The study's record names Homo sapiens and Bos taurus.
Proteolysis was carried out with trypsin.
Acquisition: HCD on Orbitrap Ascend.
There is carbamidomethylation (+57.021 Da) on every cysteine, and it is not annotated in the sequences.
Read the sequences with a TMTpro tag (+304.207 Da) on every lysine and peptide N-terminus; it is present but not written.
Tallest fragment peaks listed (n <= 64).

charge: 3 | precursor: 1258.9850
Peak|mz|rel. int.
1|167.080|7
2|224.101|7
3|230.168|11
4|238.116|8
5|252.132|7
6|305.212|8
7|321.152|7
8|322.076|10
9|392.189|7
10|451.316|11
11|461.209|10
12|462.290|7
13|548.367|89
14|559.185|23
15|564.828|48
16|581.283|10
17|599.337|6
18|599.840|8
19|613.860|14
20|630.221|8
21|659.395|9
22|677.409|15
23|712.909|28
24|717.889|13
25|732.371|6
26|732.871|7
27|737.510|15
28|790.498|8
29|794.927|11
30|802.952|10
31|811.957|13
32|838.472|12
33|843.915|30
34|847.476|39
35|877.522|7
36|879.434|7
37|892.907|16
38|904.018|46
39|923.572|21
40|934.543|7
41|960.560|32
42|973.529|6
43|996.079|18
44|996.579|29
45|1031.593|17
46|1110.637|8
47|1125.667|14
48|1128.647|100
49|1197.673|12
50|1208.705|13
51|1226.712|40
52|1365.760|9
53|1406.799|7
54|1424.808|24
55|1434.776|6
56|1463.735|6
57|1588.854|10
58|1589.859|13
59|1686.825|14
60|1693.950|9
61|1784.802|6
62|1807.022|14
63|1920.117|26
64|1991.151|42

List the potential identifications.
#1 KADTTTPTPTAILAPGS(ph)PAS(ph)PPGSLEPK	0.99

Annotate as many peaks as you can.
[(451.316, "y1+"), (548.367, "y2+"), (677.409, "y3+"), (790.498, "y4+"), (877.522, "y5+"), (934.543, "y6+"), (1031.593, "y7+"), (1128.647, "y8+"), (564.828, "y8++"), (1463.735, "y11+"), (732.371, "y11++"), (1784.802, "y14+"), (892.907, "y14++"), (737.510, "b1+"), (923.572, "b3+"), (462.290, "b3++"), (1125.667, "b5+"), (1226.712, "b6+"), (613.860, "b6++"), (1424.808, "b8+"), (712.909, "b8++"), (811.957, "b10++"), (1693.950, "b11+"), (847.476, "b11++"), (1807.022, "b12+"), (904.018, "b12++"), (1920.117, "b13+"), (960.560, "b13++"), (1991.151, "b14+"), (996.079, "b14++"), (659.395, "y3-H2O+"), (1110.637, "y8-H2O+"), (1197.673, "y9-H3PO4+"), (599.337, "y9-H3PO4++"), (1365.760, "y11-H3PO4+"), (1686.825, "y14-H3PO4+"), (843.915, "y14-H3PO4++"), (879.434, "y15-H3PO4++"), (1208.705, "b6-H2O+"), (1406.799, "b8-H2O+"), (802.952, "b10-H2O++"), (838.472, "b11-H2O++"), (252.132, "internal PPG"), (322.076, "internal PGS(ph)"), (305.212, "cleaved tag"), (599.840, "y9-H3PO4++ isotope"), (732.871, "y11++ isotope"), (996.579, "b14++ isotope")]

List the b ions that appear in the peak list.
b1, b3, b5, b6, b8, b10, b11, b12, b13 and b14.

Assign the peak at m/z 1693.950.
m/z 1693.950 = b11+; the first 11 residues (KADTTTPTPTA), charge 1+.

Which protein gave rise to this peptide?
Bromodomain-containing protein 2 (BRD2, P25440, Homo sapiens), residues 282 to 309.

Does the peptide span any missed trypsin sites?
1 left uncut: after K1.